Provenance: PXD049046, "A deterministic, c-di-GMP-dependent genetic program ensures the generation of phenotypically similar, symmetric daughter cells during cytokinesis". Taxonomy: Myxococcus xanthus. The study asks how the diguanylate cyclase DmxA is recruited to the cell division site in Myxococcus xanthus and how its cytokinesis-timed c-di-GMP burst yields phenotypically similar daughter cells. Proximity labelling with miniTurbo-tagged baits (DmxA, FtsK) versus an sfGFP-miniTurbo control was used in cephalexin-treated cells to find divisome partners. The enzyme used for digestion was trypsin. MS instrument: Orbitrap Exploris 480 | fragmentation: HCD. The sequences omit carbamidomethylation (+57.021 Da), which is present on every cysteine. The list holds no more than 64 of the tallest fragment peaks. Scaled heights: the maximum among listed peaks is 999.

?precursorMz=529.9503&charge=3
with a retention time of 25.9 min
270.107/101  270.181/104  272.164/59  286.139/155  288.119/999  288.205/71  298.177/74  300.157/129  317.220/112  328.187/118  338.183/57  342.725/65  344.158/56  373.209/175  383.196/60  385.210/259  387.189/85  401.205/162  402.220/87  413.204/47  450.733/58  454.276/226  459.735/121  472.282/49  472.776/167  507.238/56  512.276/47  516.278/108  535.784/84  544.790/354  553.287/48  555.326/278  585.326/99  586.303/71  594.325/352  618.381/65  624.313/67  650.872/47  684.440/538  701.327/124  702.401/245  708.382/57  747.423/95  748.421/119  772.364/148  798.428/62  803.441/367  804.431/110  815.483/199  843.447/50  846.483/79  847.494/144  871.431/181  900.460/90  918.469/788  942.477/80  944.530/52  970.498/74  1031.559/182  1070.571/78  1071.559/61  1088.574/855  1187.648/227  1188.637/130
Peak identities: b3-18 (270.107); internal IVG (270.181); internal GLD (286.139); b3 (288.119); internal ADI (300.157); y3 (317.220); internal DIV (328.187); internal THV (338.183); a4 (373.209); b4-18 (383.196); internal DIVG (385.210); internal GLDT (387.189); b4 (401.205); y7(2+) (402.220); y8-18(2+) (450.733); y4 (454.276); y8(2+) (459.735); y9(2+) (516.278); y10-18(2+) (535.784); y10(2+) (544.790); y5 (555.326); y11-18(2+) (585.326); y11(2+) (594.325); y12(2+) (650.872); y6 (702.401); y13(2+) (708.382); y7 (803.441); y8-18 (900.460); y8 (918.469); y9 (1031.559); y10-18 (1070.571); y10-17 (1071.559); y10 (1088.574); y11 (1187.648)
Candidates:
  TADIVGLDTFTHVAK - almost certain, 99%
Mods: none
Chemical formula: C71H114N18O23
Calculated monoisotopic mass: 1586.8304 Da
Matched intensity: 70%
Bond coverage: 11 of 14
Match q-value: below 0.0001
Observed mass: 1586.829 Da
Order not fixed by the main ion series: T1-A2, V13-K15